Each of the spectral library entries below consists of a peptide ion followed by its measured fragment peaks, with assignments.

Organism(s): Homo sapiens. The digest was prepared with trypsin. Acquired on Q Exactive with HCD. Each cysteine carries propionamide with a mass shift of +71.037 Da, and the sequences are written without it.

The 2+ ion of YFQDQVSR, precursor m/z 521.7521
120.081 42 imm F
136.076 100 imm Y
147.113 4
165.103 3
167.056 3
169.097 4 VS-H2O internal
175.119 8 y1
187.108 8 VS internal
199.108 5
215.103 6
227.103 8
244.093 5 QD internal
245.124 3 y2-NH3
262.151 17 y2
276.134 6 FQ internal
283.144 84 a2
299.062 5
301.060 5
311.139 10 b2
355.125 6
357.680 14 y6-H2O^2
361.219 10 y3
366.686 3 y6^2
391.162 3 FQD internal
414.235 39
420.389 3
431.707 4 y7-NH3^2
440.220 4 y7^2
472.252 5 y4-NH3
488.283 3
489.279 32 y4
601.367 16
604.305 52 y5
681.357 4
714.353 8 y6-H2O
715.338 24 y6-NH3
730.409 12
732.364 98 y6
827.464 11
879.433 24 y7
Confidence in the match: confident, 99%